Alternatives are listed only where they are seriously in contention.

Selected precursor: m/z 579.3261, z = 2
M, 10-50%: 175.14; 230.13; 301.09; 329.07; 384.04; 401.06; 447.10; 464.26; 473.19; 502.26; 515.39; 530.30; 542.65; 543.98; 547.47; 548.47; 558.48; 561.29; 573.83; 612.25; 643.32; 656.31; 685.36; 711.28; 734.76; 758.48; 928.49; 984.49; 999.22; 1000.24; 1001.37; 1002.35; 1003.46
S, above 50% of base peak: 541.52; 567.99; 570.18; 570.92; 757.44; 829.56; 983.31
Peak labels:
mz,ion
175.14,y1
301.09,a1
329.07,b1
401.06,y3
502.26,a3
515.39,y4
530.30,b3
570.18,precursor-H2O++
643.32,b4
757.44,b5
758.48,b5 isotope
829.56,y7
983.31,b7
984.49,b7 isotope
Peptide call: (+229.16)-VSNLNPER
Conf.: 98%
Mods: a TMT 6/10/11-plex tag on the N-terminus; Chemical formula: C46[13C]4H85N14[15N]O16; Precursor error: -2.3 ppm; Share of listed intensity explained: 38%; Cleavages seen: 5 of 7; From protein: Polypyrimidine tract-binding protein 1 (Ptbp1, P17225); Cleavage: one end was not made by the enzyme; Order not fixed by the main ion series: S2-N3, P6-E7

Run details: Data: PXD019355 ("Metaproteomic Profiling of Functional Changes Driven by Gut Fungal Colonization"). Organism: Mus musculus. Jejunal tissue lysed by bead-beating, trypsin digested, TMT 6-plex labelled, C18 nanoLC 120 min gradient, Orbitrap Fusion Lumos with MS2 and MS3 (SPS) acquisition. Conditions of this sample: material: jejunal tissue. Peptides were generated by digestion with trypsin. Data were collected with CID fragmentation on Orbitrap Fusion Lumos. Fragment masses are of low resolution, good to about 0.5 m/z.